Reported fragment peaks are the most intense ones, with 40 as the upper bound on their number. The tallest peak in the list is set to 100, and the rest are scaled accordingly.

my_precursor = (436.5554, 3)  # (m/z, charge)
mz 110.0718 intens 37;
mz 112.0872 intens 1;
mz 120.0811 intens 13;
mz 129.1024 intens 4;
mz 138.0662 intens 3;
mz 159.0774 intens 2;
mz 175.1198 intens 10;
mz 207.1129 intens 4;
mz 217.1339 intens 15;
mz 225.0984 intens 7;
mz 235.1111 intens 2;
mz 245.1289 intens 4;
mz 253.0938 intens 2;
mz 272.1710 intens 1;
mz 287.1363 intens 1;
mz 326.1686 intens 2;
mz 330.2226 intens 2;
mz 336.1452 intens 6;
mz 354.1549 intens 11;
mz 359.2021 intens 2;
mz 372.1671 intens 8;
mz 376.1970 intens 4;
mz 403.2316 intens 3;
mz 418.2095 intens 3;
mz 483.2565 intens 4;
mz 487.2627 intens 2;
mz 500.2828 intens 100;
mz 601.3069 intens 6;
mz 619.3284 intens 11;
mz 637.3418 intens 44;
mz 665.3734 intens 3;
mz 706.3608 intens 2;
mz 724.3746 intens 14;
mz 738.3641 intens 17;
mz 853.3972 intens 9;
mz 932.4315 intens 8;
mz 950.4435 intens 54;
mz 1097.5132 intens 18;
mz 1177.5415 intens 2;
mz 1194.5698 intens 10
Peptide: IPFPDHNQSPR, probability 99%
Source protein: DNA-directed RNA polymerase II subunit RPB2 (POLR2B, P30876)
Position in protein: 711-721
Matched peaks: imm(H) 110.0718, imm(R-NH3) 112.0872, imm(F) 120.0811, y1 175.1198, int. PF-CO 217.1339, int. DH-CO 225.0984, int. PF 245.1289, int. DH 253.0938, y2 272.1710, a3 330.2226, y3 359.2021, y4 487.2627, y5 601.3069, y6 738.3641, y7 853.3972, b8-NH3 932.4315, y8 950.4435, y9 1097.5132, y10-NH3 1177.5415, y10 1194.5698

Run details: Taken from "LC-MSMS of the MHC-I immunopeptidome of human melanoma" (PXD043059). Taxon: Homo sapiens. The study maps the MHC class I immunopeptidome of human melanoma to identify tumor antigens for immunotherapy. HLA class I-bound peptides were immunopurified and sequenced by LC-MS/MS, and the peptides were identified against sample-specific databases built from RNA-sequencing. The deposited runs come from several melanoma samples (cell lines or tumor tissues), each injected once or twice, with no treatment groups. Undigested sample; no protease applied. Instrument | orbitrap.